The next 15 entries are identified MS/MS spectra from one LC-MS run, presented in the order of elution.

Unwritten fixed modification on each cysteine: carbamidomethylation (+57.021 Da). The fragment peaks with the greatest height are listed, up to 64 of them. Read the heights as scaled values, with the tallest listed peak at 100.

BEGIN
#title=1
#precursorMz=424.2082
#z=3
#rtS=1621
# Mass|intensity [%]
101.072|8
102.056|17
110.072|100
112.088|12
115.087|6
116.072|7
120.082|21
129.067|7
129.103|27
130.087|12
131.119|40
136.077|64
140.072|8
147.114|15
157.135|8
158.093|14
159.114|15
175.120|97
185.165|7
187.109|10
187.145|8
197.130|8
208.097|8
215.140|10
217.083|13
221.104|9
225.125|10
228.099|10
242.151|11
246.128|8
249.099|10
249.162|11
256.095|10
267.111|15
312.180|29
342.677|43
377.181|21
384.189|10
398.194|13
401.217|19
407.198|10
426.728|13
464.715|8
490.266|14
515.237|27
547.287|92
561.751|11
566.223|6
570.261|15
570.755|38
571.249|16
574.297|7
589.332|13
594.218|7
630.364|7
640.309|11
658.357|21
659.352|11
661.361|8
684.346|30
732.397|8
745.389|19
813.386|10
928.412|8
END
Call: LQTDEHGLSDR
How sure: secure
Calculated mass: 1269.5949 Da | Protein's organism: Candida albicans | Precursor neutral mass: 1269.603 Da
Fragment assignments: 175.120: y1, 377.181: y3, 490.266: y4, 547.287: y5, 684.346: y6, 342.677: y6^2, 813.386: y7, 407.198: y7^2, 928.412: y8, 464.715: y8^2, 515.237: y9^2, 242.151: b2, 158.093: y1-17, 398.194: y7-18^2, 570.261: y10-18^2, 570.755: y10-17^2, 225.125: b2-17, 217.083: internal-TD, 249.099: internal-EH-18, 267.111: internal-EH, 101.072: imm. Q, 102.056: imm. E, 110.072: imm. H, 112.088: imm. R-17

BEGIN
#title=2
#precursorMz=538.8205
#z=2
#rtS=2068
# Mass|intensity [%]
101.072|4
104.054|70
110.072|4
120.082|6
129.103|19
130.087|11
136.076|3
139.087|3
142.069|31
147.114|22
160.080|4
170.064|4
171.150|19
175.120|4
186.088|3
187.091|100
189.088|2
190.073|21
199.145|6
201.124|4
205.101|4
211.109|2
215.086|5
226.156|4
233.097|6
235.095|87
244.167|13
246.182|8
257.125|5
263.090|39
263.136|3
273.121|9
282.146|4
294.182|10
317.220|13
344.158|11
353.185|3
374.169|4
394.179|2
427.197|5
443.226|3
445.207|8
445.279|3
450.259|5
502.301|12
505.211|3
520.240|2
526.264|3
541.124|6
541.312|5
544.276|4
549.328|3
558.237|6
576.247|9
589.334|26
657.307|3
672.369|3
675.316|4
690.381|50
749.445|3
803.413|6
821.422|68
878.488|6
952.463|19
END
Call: VVETVVTTTK
How sure: probable
Calculated mass: 1075.6125 Da | Protein's organism: Candida albicans | Precursor neutral mass: 1075.626 Da
Fragment assignments: 147.114: y1, 450.259: y4, 549.328: y5, 749.445: y7, 878.488: y8, 199.145: b2, 129.103: y1-18, 130.087: y1-17, 171.150: a2

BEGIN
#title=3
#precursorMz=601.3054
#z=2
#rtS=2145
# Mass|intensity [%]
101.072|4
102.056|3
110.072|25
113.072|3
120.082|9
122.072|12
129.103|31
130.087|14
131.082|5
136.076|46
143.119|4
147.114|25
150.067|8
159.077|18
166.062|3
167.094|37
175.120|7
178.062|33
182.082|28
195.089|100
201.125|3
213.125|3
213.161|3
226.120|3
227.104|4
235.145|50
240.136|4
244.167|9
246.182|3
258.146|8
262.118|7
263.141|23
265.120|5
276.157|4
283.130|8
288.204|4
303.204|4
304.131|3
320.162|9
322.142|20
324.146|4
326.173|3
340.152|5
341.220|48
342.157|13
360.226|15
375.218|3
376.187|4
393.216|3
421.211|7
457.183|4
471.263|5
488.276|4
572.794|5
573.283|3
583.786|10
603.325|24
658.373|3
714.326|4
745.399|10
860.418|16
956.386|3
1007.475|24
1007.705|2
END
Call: GHFDSGLQGGVK
How sure: secure
Calculated mass: 1200.5887 Da | Protein's organism: Candida albicans | Precursor neutral mass: 1200.596 Da
Fragment assignments: 147.114: y1, 246.182: y2, 303.204: y3, 360.226: y4, 572.794: y11^2, 195.089: b2, 342.157: b3, 457.183: b4, 714.326: b7, 129.103: y1-18, 130.087: y1-17, 471.263: y5-17, 324.146: b3-18, 167.094: a2, 240.136: internal-SGL-18, 258.146: internal-SGL, 101.072: imm. Q, 110.072: imm. H, 120.082: imm. F

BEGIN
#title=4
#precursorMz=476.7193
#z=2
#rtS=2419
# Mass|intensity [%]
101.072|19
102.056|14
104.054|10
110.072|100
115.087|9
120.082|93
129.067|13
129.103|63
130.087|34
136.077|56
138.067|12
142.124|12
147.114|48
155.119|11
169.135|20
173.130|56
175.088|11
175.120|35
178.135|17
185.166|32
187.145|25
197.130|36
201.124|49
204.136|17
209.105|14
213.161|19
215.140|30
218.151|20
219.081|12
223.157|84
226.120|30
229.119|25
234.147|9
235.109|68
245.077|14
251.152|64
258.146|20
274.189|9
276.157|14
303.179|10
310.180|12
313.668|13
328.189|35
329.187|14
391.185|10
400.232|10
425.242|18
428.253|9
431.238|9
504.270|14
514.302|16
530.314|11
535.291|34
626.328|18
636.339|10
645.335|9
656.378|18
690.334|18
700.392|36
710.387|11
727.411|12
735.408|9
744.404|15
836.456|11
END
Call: DFDEVEAK
How sure: probable
Calculated mass: 951.4185 Da | Protein's organism: Candida albicans | Precursor neutral mass: 951.424 Da
Fragment assignments: 147.114: y1, 218.151: y2, 690.334: y6, 129.103: y1-18, 130.087: y1-17, 201.124: y2-17, 329.187: y3-18, 428.253: y4-18, 235.109: a2, 102.056: imm. E, 120.082: imm. F

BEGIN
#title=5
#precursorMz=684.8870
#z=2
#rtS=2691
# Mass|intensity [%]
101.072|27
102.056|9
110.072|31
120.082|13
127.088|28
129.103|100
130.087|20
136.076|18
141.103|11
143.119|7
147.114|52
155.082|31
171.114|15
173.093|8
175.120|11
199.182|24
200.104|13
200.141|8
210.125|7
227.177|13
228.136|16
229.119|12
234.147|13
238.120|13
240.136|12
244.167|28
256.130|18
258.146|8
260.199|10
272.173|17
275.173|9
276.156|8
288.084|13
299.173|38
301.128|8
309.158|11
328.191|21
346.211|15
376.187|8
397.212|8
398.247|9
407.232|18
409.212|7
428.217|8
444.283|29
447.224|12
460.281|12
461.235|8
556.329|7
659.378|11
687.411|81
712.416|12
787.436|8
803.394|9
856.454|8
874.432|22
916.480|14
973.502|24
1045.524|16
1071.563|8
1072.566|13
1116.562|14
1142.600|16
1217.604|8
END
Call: IIAGSSQGVAVNPR
How sure: probable
Calculated mass: 1367.7521 Da | Protein's organism: Candida albicans | Precursor neutral mass: 1367.759 Da
Fragment assignments: 175.120: y1, 272.173: y2, 556.329: y5, 712.416: y7, 1071.563: y11, 1142.600: y12, 227.177: b2, 199.182: a2, 101.072: imm. Q

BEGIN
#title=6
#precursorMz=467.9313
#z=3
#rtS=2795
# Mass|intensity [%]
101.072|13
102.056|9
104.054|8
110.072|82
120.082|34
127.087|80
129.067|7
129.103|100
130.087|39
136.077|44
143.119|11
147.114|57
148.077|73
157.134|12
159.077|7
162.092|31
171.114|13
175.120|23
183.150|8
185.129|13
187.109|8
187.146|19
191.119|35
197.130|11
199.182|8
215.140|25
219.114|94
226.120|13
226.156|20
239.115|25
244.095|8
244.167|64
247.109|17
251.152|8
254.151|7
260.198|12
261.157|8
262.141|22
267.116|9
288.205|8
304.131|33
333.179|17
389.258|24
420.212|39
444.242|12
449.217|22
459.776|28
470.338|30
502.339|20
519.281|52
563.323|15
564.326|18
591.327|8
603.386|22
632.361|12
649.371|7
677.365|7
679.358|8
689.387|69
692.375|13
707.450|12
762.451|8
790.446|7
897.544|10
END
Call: IKNEQDATLTLR
How sure: probable
Calculated mass: 1400.7623 Da | Protein's organism: Candida albicans | Precursor neutral mass: 1400.772 Da
Fragment assignments: 175.120: y1, 288.205: y2, 389.258: y3, 502.339: y4, 603.386: y5, 101.072: imm. Q, 102.056: imm. E

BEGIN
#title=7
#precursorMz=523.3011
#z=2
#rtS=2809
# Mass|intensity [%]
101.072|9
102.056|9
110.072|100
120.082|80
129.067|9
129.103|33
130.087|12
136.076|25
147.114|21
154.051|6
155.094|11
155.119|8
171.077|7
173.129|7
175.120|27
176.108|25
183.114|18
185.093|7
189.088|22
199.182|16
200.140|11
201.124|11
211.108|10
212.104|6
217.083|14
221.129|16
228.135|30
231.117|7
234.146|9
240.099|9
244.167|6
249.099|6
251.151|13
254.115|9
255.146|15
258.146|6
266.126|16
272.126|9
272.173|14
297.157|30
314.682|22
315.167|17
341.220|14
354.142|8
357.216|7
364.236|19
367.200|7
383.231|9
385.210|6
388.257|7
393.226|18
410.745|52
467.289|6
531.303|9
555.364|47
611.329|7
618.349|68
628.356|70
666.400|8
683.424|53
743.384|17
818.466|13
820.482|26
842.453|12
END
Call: LNSIPSSISK
How sure: secure
Calculated mass: 1044.5815 Da | Protein's organism: Candida albicans | Precursor neutral mass: 1044.588 Da
Fragment assignments: 147.114: y1, 234.146: y2, 618.349: y6, 818.466: y8, 228.135: b2, 315.167: b3, 129.103: y1-18, 130.087: y1-17, 357.216: y7-18^2, 211.108: b2-17, 297.157: b3-18, 200.140: a2

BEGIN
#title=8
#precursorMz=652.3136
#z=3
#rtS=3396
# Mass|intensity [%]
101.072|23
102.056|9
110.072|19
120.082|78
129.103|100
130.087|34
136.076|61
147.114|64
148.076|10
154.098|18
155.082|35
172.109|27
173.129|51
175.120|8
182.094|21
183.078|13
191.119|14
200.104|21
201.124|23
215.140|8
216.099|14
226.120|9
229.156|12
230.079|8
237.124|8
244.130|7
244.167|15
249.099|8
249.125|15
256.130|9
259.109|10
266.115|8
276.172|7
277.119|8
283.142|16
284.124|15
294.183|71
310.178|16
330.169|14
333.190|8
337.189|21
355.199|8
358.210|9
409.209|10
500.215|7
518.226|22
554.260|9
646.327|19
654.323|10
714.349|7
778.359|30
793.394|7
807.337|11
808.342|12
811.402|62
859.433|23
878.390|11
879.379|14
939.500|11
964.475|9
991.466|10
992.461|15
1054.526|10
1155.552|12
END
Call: QATVGDNNTDKPGTFDFK
How sure: secure
Calculated mass: 1953.9068 Da | Protein's organism: Candida albicans | Precursor neutral mass: 1953.919 Da
Fragment assignments: 147.114: y1, 294.183: y2, 409.209: y3, 714.349: y6, 811.402: y7, 939.500: y8, 1054.526: y9, 778.359: y14^2, 200.104: b2, 129.103: y1-18, 130.087: y1-17, 276.172: y2-18, 793.394: y7-18, 182.094: b2-18, 183.078: b2-17, 283.142: b3-18, 284.124: b3-17, 554.260: b6-18, 101.072: a1, 172.109: a2, 155.082: internal-PG, 173.129: internal-TV-28, 201.124: internal-TV, 216.099: internal-NT, 230.079: internal-DN, 244.130: internal-DK, 249.125: internal-TF, 256.130: internal-PGT, 518.226: internal-PGTFD, 120.082: imm. F

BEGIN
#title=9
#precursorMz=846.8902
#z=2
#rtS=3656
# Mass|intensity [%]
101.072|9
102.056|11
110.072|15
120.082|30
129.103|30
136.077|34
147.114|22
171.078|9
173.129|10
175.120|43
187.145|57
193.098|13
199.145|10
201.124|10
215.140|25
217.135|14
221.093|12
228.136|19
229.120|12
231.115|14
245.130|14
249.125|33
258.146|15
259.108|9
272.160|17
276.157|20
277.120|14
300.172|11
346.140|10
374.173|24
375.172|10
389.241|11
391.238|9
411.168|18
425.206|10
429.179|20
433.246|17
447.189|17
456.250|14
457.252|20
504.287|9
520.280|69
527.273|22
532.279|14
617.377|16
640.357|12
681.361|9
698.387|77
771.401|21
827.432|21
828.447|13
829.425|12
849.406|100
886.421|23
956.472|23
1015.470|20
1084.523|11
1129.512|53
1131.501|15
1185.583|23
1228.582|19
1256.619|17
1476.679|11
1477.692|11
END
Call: EFSTVNEDMINTHR
How sure: secure
Calculated mass: 1691.7573 Da | Protein's organism: Candida albicans | Precursor neutral mass: 1691.766 Da
Fragment assignments: 175.120: y1, 527.273: y4, 640.357: y5, 771.401: y6, 886.421: y7, 1015.470: y8, 1129.512: y9, 1228.582: y10, 277.120: b2, 259.108: b2-18, 346.140: b3-18, 447.189: b4-18, 102.056: a1, 249.125: a2, 110.072: imm. H, 120.082: imm. F

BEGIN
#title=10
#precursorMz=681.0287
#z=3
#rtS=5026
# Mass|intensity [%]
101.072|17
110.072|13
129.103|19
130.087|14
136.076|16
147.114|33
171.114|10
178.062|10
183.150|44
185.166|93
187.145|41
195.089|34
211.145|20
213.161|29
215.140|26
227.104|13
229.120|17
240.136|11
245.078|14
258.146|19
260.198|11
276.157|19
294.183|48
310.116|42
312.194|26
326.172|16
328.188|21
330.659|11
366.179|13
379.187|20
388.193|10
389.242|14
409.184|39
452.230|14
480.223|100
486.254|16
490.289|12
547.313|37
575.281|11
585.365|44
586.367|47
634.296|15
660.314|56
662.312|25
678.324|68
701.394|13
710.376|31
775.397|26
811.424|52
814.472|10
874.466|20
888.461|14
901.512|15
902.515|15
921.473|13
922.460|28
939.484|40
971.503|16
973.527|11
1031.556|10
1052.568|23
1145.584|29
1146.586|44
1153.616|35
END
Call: GHDVAPTPITLQTYGTLEK
How sure: secure
Calculated mass: 2040.0528 Da | Protein's organism: Candida albicans | Precursor neutral mass: 2040.064 Da
Fragment assignments: 147.114: y1, 276.157: y2, 389.242: y3, 490.289: y4, 547.313: y5, 710.376: y6, 811.424: y7, 939.484: y8, 1052.568: y9, 1153.616: y10, 195.089: b2, 310.116: b3, 409.184: b4, 480.223: b5, 678.324: b7, 388.193: b8^2, 888.461: b9, 129.103: y1-18, 130.087: y1-17, 258.146: y2-18, 921.473: y8-18, 922.460: y8-17, 660.314: b7-18, 330.659: b7-18^2, 379.187: b8-18^2, 971.503: b10-18, 486.254: b10-18^2, 874.466: b17-18^2, 452.230: a5, 171.114: internal-VA, 183.150: internal-PI-28, 187.145: internal-IT-28, 211.145: internal-PI, 215.140: internal-IT, 294.183: internal-TPI-18, 312.194: internal-TPI, 101.072: imm. Q, 110.072: imm. H, 136.076: imm. Y

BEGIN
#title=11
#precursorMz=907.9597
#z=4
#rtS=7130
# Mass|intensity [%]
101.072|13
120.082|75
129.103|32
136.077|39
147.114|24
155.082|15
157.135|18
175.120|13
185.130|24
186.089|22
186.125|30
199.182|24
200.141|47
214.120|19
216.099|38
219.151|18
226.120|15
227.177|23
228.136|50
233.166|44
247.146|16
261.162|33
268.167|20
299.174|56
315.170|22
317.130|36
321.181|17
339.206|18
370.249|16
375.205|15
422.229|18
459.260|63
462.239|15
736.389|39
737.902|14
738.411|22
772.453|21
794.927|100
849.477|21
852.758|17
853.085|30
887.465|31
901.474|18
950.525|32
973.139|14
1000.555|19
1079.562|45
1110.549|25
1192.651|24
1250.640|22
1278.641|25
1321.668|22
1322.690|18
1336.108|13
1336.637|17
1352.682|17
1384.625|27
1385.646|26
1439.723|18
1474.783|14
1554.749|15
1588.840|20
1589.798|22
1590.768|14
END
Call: IANVSQVFVDPDCDKPIRDTESQIAEELPNTK
How sure: probable
Calculated mass: 3627.7727 Da | Protein's organism: Candida albicans | Precursor neutral mass: 3627.810 Da
Fragment assignments: 147.114: y1, 459.260: y4, 901.474: y8, 1278.641: y22^2, 852.758: y22^3, 1336.108: y23^2, 1385.646: y24^2, 973.139: y25^3, 185.130: b2, 299.174: b3, 129.103: y1-18, 157.135: a2, 315.170: internal-VSQ, 375.205: internal-QVF, 462.239: internal-SQVF, 101.072: imm. Q, 120.082: imm. F, 853.085: y22^3+i

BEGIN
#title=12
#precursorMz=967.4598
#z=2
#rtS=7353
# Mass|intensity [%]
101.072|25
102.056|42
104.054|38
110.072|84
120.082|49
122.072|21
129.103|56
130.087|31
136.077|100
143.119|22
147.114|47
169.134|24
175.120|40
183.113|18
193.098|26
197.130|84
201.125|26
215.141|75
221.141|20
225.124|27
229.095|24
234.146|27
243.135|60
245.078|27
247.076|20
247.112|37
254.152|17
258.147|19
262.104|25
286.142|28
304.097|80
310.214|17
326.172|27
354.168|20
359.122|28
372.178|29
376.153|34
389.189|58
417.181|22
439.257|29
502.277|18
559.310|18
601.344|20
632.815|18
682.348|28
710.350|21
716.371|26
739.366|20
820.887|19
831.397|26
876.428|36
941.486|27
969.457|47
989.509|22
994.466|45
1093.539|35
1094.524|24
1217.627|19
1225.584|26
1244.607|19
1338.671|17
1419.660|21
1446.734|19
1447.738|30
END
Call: MDGLVSSLHDGLLGYNNE
How sure: secure
Calculated mass: 1932.8887 Da | Protein's organism: Candida albicans | Precursor neutral mass: 1932.905 Da
Fragment assignments: 262.104: y2, 376.153: y3, 994.466: y9, 1244.607: y11, 247.076: b2, 304.097: b3, 417.181: b4, 1225.584: b12, 1338.671: b13, 245.078: y2-17, 359.122: y3-17, 389.189: a4, 286.142: internal-DGL, 102.056: imm. E, 104.054: imm. M, 110.072: imm. H, 136.077: imm. Y
Another precursor seems to contribute: ELELTENLLHQFSTEK (2+, m/z 966.00): 147.114: y1, 243.135: b2, 372.178: b3, 739.366: y6, 876.428: y7, 989.509: y8, 1446.734: y12

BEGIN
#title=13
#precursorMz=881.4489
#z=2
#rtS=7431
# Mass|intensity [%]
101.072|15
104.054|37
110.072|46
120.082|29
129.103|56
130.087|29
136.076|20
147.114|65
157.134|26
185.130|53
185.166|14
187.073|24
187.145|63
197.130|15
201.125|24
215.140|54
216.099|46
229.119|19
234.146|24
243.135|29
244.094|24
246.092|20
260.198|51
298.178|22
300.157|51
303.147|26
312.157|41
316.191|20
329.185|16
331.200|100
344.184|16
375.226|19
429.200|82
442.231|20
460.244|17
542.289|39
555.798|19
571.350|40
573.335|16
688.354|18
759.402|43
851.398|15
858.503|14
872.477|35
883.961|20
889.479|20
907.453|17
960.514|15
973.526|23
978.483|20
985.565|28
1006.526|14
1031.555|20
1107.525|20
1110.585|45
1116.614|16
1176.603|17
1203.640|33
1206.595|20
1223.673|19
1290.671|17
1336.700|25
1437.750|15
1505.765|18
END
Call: IAMNESMLLADIEPSK
How sure: secure
Calculated mass: 1760.8689 Da | Protein's organism: Candida albicans | Precursor neutral mass: 1760.883 Da
Fragment assignments: 147.114: y1, 234.146: y2, 331.200: y3, 460.244: y4, 573.335: y5, 688.354: y6, 759.402: y7, 872.477: y8, 985.565: y9, 1116.614: y10, 1203.640: y11, 185.130: b2, 129.103: y1-18, 130.087: y1-17, 442.231: y4-18, 157.134: a2, 300.157: internal-LAD, 429.200: internal-ADIE, 104.054: imm. M

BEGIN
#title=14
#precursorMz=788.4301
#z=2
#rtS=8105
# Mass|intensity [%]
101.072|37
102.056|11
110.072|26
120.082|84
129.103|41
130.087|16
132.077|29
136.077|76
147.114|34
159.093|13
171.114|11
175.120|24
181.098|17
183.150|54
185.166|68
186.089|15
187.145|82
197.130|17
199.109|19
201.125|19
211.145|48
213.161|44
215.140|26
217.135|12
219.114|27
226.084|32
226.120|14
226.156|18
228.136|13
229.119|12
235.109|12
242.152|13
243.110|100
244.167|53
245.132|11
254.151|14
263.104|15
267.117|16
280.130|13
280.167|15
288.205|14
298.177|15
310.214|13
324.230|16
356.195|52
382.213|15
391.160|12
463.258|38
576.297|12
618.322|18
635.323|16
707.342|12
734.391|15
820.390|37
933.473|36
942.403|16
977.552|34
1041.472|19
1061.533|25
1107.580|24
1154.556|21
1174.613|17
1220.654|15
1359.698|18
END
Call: NQLISSLLMNVESK
How sure: probable
Calculated mass: 1574.8338 Da | Protein's organism: Candida albicans | Precursor neutral mass: 1574.846 Da
Fragment assignments: 147.114: y1, 576.297: y5, 707.342: y6, 1107.580: y10, 1220.654: y11, 243.110: b2, 356.195: b3, 129.103: y1-18, 130.087: y1-17, 226.084: b2-17, 101.072: imm. Q, 102.056: imm. E
Another precursor seems to contribute: TIGGALQISDNSELR (2+, m/z 787.42): 175.120: y1, 215.140: b2, 288.205: y2, 618.322: y5, 820.390: y7, 933.473: y8, 1061.533: y9, 1174.613: y10, 1359.698: y13

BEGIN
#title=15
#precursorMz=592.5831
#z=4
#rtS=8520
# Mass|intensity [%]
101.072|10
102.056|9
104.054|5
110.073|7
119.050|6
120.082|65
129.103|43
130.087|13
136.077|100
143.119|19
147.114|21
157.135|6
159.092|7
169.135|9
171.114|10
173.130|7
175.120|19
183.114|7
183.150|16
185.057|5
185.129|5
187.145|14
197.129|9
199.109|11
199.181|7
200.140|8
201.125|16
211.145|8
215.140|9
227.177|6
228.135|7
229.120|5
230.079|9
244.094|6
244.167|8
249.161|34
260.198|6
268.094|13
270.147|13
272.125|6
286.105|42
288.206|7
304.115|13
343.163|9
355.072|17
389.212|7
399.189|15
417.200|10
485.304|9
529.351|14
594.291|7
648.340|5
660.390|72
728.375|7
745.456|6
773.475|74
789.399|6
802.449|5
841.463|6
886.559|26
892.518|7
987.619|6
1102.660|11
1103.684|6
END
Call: YINDIKDQFKPLFSGIDLIK
How sure: probable
Calculated mass: 2366.2886 Da | Protein's organism: Candida albicans | Precursor neutral mass: 2366.303 Da
Fragment assignments: 147.114: y1, 260.198: y2, 187.145: y3^2, 745.456: y7, 892.518: y8, 1102.660: y10, 129.103: y1-18, 130.087: y1-17, 802.449: y14-17^2, 249.161: a2, 343.163: internal-IND, 101.072: imm. Q, 120.082: imm. F, 136.077: imm. Y

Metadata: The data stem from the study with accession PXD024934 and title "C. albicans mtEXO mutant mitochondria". The sample was prepared from Candida albicans. Experimental condition: material: isolated mitochondria; extract: FASP trypsin digest. Proteolysis: trypsin. Fragmentation was carried out by HCD, with LTQ Orbitrap Elite as the instrument.